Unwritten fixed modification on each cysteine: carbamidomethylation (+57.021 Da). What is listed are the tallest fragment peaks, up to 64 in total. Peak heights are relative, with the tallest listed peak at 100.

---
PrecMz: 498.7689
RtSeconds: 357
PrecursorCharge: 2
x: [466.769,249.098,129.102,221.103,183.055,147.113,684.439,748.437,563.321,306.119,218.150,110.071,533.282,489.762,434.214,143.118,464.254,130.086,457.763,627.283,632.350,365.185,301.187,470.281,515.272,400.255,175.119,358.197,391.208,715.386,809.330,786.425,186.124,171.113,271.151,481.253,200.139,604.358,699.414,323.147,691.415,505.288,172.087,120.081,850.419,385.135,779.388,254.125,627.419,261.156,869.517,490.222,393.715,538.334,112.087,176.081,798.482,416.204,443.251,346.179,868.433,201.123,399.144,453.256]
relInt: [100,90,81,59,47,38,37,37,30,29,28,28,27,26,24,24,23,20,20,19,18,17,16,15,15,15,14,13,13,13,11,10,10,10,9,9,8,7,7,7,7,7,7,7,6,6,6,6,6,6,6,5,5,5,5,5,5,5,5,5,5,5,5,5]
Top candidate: (pyro)-QHGKVVM(ox)AK
Probability correct: 0.99
Formula: C43H73N13O12S
Theoretical neutral mass: 995.5222 Da
Cleavages seen: 8 of 8
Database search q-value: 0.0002
Source protein: Thioredoxin, mitochondrial (TXN2, Q99757)
Position in protein: 107-115
Protein's organism: Homo sapiens
Observed mass: 995.523 Da
Order not shown by the fragments: none
Interpreted peaks:
Imm-H 110.071
y1-H2O 129.102
y1-NH3 130.086
y1 147.113
int. GK 186.124
y2-H2O 200.139
y2-NH3 201.123
y2 218.150
a2 221.103
b2 249.098
y3-CH4SO 301.187
b3 306.119
int. VVM(ox) 346.179
y3 365.185
y4-CH4SO 400.255
b4-H2O 416.204
b4 434.214
y8^2+ 443.251
y4 464.254
parent-CH4SO^2+ 466.769
parent-H2O^2+ 489.762
a5 505.288
b5-H2O 515.272
b5 533.282
y5 563.321
a6 604.358
y6-CH4SO 627.419
b6 632.350
y7-CH4SO 684.439
y6 691.415
b7-CH4SO 715.386
y7 748.437
b7 779.388
b8-CH4SO 786.425
b8 850.419

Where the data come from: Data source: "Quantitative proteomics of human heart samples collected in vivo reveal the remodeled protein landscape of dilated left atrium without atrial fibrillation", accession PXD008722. organism=Homo sapiens. The sample: material: right atrium biopsy; clinical group: mitral valve regurgitation; fraction: 11. Proteolysis was carried out with trypsin. The instrument was Q Exactive, and the fragmentation method was HCD.